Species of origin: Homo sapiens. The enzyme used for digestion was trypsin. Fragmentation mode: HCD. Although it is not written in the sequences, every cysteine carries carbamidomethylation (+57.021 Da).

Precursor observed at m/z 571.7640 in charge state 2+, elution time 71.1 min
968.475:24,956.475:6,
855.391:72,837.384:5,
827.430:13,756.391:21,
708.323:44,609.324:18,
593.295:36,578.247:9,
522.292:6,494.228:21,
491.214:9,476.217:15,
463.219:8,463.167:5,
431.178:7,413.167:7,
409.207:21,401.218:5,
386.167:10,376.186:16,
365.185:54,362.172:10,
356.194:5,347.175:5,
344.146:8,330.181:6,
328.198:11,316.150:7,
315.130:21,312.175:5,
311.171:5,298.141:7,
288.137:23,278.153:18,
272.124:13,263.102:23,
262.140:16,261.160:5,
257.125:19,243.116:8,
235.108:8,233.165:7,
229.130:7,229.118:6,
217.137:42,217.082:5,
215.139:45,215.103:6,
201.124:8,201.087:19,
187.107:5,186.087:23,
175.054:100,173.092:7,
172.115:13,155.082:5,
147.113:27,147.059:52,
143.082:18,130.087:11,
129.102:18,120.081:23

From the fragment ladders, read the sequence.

The precursor at m/z 571.7640 with charge 2+ has a neutral mass of 1141.513 Da.

y ladder (C-terminus first), start = water + proton (19.018):
y1 147.113: +128.095 = K
y2 278.153: +131.040 = M
y3 365.185: +87.032 = S
y4 494.228: +129.043 = E
y5 593.295: +99.067 = V
y6 708.323: +115.028 = D
y7 855.391: +147.068 = F
y8 968.475: +113.084 = L/I
Gap between the last y ion and the whole peptide (MH+): 174.05 = tentatively S + S

b series, reading in from the N-terminus, initial value a proton (1.007):
b(n) 175.054: +174.047 = tentatively S + S
b(n) 288.137: +113.083 = L/I

From these steps alone: [174.047]LFDVESMK. Read L as L or I.

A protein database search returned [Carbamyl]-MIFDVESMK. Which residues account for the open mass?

The gap of 174.047 is [Carbamyl]-M, calculated 174.046.
Calculated mass 1141.515 Da; observed 1141.513 Da.

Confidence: high, 99%
Peaks accounted for: 120.08 = Imm-F; 129.10 = y1-H2O+; 130.09 = y1-NH3+; 147.06 = a1+; 147.11 = y1+; 175.05 = b1+; 187.11 = int DV-CO; 201.12 = int VE-CO; 215.10 = int DV; 217.08 = int ES; 229.12 = int VE; 233.17 = int IF-CO; 235.11 = int FD-CO; 261.16 = int IF; 263.10 = int FD; 278.15 = y2+; 288.14 = b2+; 298.14 = int VES-H2O; 316.15 = int VES; 344.15 = int DVE; 347.18 = y3-H2O+; 362.17 = int FDV; 365.19 = y3+; 376.19 = int IFD; 431.18 = int DVES; 476.22 = y4-H2O+; 491.21 = int FDVE; 494.23 = y4+; 593.30 = y5+; 708.32 = y6+; 837.38 = y7-H2O+; 855.39 = y7+; 968.48 = y8+